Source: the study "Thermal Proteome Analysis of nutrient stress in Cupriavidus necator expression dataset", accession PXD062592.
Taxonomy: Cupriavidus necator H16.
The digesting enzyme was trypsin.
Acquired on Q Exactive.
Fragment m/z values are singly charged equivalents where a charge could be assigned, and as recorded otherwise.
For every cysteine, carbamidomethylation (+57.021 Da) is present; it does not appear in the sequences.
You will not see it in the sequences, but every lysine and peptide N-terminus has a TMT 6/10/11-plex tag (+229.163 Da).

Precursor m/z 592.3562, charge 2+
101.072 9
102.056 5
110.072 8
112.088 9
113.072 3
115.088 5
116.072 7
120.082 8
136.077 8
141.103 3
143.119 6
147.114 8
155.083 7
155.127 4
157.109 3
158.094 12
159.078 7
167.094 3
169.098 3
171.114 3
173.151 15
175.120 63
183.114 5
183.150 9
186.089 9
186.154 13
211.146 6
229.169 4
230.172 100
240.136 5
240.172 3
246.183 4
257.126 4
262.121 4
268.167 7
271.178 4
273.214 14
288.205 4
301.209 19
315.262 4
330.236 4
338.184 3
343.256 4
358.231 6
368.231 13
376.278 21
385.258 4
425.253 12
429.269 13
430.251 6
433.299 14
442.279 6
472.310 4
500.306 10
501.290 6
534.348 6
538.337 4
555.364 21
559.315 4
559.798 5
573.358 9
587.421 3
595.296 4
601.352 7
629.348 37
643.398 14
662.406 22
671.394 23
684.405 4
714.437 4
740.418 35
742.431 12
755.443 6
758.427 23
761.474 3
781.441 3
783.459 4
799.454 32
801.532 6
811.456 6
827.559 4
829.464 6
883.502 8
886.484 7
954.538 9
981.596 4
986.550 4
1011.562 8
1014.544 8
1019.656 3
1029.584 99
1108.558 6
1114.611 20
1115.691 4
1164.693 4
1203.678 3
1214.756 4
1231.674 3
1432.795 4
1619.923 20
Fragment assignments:
101.072 immonium Q
102.056 immonium E
112.088 immonium R-17
157.109 y1-18
158.094 y1-17
175.120 y1
230.172 cleaved tag
268.167 int. LGP
271.178 y2-17
273.214 a1
288.205 y2
301.209 b1
368.231 y3-17
385.258 y3
425.253 y4-17
429.269 b2
442.279 y4
472.310 a3
500.306 b3
538.337 y5-17
555.364 y5
601.352 a4
629.348 b4
684.405 y6
714.437 a5
742.431 b5
755.443 y7
781.441 b6-18
799.454 b6
883.502 y8
Candidate sequences:
* AQAELGPLR [99%]
Modifications: only the fixed ones; Formula: C49[13C]4H91N14[15N]O15; Calculated mass: 1182.6924 Da; Matched intensity: 42%; Cleavages seen: 8 of 8; Protein: Phosphogluconate dehydratase (edd1, Q0KCF2); Measured neutral mass: 1182.698 Da; Order taken from the database: none